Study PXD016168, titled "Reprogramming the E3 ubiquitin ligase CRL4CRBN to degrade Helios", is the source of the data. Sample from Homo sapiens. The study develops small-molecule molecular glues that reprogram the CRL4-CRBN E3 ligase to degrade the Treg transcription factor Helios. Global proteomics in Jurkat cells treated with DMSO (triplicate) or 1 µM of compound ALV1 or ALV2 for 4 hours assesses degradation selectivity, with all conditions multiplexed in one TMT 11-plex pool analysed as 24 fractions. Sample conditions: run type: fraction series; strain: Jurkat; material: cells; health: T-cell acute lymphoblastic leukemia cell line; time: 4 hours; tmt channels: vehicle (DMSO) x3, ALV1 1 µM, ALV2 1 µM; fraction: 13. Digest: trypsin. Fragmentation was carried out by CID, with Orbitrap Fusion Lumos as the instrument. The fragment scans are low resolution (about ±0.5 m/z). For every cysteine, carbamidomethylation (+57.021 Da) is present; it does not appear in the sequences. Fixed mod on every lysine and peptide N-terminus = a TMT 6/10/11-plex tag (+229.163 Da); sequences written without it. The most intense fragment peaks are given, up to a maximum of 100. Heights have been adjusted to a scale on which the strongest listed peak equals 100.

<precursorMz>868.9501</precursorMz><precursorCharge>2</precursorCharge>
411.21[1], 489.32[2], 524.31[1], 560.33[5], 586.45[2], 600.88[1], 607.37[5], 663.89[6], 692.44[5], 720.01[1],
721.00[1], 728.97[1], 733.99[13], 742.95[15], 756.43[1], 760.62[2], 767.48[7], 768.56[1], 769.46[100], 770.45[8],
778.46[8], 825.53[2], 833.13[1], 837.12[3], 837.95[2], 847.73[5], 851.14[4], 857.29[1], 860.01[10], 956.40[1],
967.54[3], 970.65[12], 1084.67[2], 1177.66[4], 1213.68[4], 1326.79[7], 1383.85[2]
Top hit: SGDAPLTVNELGTAY
P(correct): 0.99
Chemical formula: C73[13C]4H122N17[15N]O27; Calculated mass: 1735.8831 Da; Precursor error: +1.4 ppm; Backbone bonds with an ion: 7 of 14; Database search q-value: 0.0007; Protein match: Sideroflexin-1 (SFXN1, Q9H9B4); Position in protein: 137-151; Observed mass: 1735.886 Da; Stretches of unproven order: S1-D3, P5-L6, T7-V8, G12-Y15
Ions assigned: {"y4": 411.21, "y5": 524.31, "y7": 767.48, "y9": 967.54, "y11": 1177.66, "b3": 489.32, "b4": 560.33, "b6": 770.45, "b8": 970.65, "b9": 1084.67, "b10": 1213.68, "b11": 1326.79, "prec-H2O²⁺": 860.01, "y7 13C": 768.56}